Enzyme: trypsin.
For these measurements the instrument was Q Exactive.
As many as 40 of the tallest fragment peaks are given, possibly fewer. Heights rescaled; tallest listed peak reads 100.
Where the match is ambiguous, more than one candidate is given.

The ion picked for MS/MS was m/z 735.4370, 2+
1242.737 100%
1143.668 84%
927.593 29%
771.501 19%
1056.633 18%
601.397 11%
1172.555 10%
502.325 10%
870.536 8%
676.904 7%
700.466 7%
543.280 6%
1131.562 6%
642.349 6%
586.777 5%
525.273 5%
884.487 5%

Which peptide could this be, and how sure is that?
VQVSEGVAVVELLK (0.99)

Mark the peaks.
y12 at 1242.74 | y11 at 1143.67 | y9 at 927.59 | y7 at 771.50 | y10 at 1056.63 | y5 at 601.40 | y4 at 502.33 | y6 at 700.47 | b5 at 543.28 | b5-H2O at 525.27